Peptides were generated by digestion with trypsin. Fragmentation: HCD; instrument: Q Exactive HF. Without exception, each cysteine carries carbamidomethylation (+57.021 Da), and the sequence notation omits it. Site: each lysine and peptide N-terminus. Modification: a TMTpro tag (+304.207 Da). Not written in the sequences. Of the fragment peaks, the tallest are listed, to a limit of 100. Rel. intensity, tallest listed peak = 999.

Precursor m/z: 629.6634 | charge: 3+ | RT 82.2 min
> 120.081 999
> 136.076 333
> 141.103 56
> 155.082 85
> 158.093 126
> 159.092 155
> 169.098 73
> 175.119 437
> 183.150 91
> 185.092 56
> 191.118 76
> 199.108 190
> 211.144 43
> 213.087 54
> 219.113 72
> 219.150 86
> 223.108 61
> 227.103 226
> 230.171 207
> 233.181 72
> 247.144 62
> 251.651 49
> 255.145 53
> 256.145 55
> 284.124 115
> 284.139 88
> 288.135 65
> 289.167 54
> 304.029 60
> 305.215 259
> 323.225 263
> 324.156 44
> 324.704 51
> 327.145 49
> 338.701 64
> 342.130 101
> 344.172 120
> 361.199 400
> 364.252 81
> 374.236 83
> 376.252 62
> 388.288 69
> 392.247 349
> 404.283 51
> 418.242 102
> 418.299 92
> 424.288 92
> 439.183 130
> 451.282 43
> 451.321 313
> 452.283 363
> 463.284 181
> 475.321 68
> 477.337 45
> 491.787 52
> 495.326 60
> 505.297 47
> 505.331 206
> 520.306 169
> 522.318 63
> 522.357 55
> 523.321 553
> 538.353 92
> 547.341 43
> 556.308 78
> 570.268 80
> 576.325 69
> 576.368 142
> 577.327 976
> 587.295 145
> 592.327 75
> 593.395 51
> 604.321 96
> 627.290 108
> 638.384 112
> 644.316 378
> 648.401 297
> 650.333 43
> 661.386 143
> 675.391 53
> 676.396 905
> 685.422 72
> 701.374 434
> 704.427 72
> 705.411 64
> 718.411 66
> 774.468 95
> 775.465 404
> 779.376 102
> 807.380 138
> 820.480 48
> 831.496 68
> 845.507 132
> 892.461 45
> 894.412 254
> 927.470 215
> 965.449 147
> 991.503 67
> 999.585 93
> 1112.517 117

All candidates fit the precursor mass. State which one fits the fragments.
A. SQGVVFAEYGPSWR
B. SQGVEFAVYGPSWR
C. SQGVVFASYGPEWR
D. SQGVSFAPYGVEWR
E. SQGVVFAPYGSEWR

C, SQGVVFASYGPEWR.

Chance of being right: 99%
Interpreted peaks:
120.081	F immonium
136.076	Y immonium
155.082	GP internal
158.093	y1-NH3
159.092	W immonium
175.119	y1
191.118	FA-CO internal
199.108	PE-CO internal
219.113	FA internal
219.150	VF-CO internal
227.103	PE internal
247.144	VF internal
284.124	GPE internal
305.215	intact tag
344.172	y2-NH3
361.199	y2
364.252	a1
392.247	b1
520.306	b2
570.268	y4-NH3
577.327	b3
587.295	y4
627.290	y5-NH3
644.316	y5
648.401	a4
676.396	b4
775.465	b5
807.380	y6
894.412	y7
965.449	y8
1112.517	y9